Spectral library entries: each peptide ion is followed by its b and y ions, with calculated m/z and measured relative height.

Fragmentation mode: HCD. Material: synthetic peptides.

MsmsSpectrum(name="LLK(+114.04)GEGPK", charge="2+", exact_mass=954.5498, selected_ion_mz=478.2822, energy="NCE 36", mz_values=[147.113,227.175,244.166,301.187,365.198,421.740,430.230,469.313,487.251,526.335,712.399,729.389,842.473], intensity_values=[5,10,12,53,2,11,10,11,80,1,4,100,48], ion=["y1","b2","y2","y3","y6++","y7++","y4","b3","y5","b4","b6","y6","y7"])

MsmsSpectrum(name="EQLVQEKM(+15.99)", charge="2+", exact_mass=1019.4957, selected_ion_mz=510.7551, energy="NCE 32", mz_values=[166.053,258.108,294.148,325.663,371.193,423.191,551.249,650.318,763.402,855.457], intensity_values=[63,100,87,8,22,59,100,95,65,3], ion=["y1","b2","y2","y5++","b3","y3","y4","y5","y6","b7"])

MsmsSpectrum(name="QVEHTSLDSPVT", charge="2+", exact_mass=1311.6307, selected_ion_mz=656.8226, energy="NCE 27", mz_values=[110.071,120.066,219.134,228.134,316.187,357.177,398.203,403.219,455.717,494.236,499.233,518.246,547.759,595.283,597.293,682.315,795.400,910.427,997.458,1085.511,1193.580], intensity_values=[2,18,5,5,81,2,2,17,9,6,50,2,78,7,14,7,12,22,100,2,7], ion=["Imm-H","y1","y2","b2","y3","b3","b7++","y4","b8++","b4","b9++","y5","b10++","b5","b11++","b6","b7","b8","b9","y10","b11"])

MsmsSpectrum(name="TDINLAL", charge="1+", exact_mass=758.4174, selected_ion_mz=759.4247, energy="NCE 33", mz_values=[217.082,330.166,444.209,557.293,628.330], intensity_values=[33,46,100,59,11], ion=["b2","b3","b4","b5","b6"])

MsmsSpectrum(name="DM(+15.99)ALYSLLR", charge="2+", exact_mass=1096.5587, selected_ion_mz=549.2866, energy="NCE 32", mz_values=[175.119,263.070,288.203,334.107,401.287,447.191,488.319,651.382,764.466,835.504], intensity_values=[18,94,7,83,7,6,39,100,53,94], ion=["y1","b2","y2","b3","y3","b4","y4","y5","y6","y7"])